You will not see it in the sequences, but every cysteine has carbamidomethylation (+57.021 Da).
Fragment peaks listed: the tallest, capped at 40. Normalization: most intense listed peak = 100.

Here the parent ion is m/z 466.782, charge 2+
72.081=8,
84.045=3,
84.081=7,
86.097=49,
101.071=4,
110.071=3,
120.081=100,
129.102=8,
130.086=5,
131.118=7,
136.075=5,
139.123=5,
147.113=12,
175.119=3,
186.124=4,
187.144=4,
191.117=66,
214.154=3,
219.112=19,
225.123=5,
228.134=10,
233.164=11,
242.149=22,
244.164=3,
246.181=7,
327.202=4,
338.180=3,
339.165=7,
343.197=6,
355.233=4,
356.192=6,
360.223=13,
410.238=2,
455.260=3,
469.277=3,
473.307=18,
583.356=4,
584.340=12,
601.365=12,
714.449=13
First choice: AFLQLNVK
Confidence: confident, 99%
Other contenders: none
Formula: C44H73N11O11
Theoretical neutral mass: 931.5491 Da
Share of listed intensity explained: 87%
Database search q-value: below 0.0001
Protein match: Glucose transport protein (GTP1, Q26579)
Observed mass: 931.549 Da
Annotation:
72.081=8 immonium V,
84.045=3 immonium Q-NH3,
84.081=7 immonium K-NH3,
86.097=49 immonium L/I,
101.071=4 immonium Q,
110.071=3 unassigned,
120.081=100 immonium F,
129.102=8 y1-H2O,
130.086=5 y1-NH3,
131.118=7 unassigned,
136.075=5 unassigned,
139.123=5 unassigned,
147.113=12 y1,
175.119=3 unassigned,
186.124=4 unassigned,
187.144=4 unassigned,
191.117=66 a2,
214.154=3 LQ-CO internal,
219.112=19 b2,
225.123=5 unassigned,
228.134=10 LN internal,
233.164=11 unassigned,
242.149=22 LQ internal,
244.164=3 unassigned,
246.181=7 y2,
327.202=4 LNV internal,
338.180=3 unassigned,
339.165=7 unassigned,
343.197=6 y3-NH3,
355.233=4 LQL internal,
356.192=6 QLN internal,
360.223=13 y3,
410.238=2 unassigned,
455.260=3 QLNV internal,
469.277=3 LQLN internal,
473.307=18 y4,
583.356=4 unassigned,
584.340=12 y5-NH3,
601.365=12 y5,
714.449=13 y6

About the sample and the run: The sample was obtained from Schistosoma mansoni. Recorded for this sample: material: male posterior third (back end); time: adult, 45 days after mouse infection; sex: male. The peptides come from proteins digested with trypsin.